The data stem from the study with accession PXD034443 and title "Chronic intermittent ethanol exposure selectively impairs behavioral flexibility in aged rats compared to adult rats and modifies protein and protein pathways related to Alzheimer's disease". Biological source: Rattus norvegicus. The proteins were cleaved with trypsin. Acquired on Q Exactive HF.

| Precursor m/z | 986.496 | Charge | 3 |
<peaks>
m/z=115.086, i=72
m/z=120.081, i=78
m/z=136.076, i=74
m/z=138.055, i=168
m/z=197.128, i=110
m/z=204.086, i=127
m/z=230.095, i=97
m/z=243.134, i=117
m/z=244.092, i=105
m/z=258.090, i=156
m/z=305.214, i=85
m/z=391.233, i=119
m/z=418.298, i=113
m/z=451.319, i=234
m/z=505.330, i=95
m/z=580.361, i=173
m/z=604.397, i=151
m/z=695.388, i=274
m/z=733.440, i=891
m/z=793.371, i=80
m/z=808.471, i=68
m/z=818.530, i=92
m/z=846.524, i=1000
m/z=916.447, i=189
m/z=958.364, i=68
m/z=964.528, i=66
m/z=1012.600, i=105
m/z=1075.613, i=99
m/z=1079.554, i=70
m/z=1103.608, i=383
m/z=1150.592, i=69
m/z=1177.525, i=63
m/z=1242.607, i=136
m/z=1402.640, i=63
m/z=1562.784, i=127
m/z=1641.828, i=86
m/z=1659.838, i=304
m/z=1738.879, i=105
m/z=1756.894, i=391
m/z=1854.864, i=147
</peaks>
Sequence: [TMTpro]-LSVEIPC[Carbamidomethyl]PPPVSEADSS[Phospho]IDEK[TMTpro]
Assignment confidence: low
Other candidates: [TMTpro]-LSVEIPC[Carbamidomethyl]PPPVSEADS[Phospho]SIDEK[TMTpro] [low]
Measured neutral mass: 2956.466 Da
Fragment annotation (first sequence): y1 451.319, y2 580.361, y3 695.388, y4 808.471, y7 1177.525, y14 1854.864, b1 418.298, b2 505.330, b3 604.397, b4 733.440, b5 846.524, b7 1103.608, y6-H3PO4 964.528, y7-H3PO4 1079.554, y8-H3PO4 1150.592, y12-H3PO4 1562.784, y13-H3PO4 1659.838, y14-H3PO4 1756.894, a5 818.530, a7 1075.613, int(PV) 197.128, int(PC[Carbamidomethyl]-CO) 230.095, int(EI) 243.134, int(PC[Carbamidomethyl]) 258.090, int(PPPV) 391.233, cleaved tag 305.214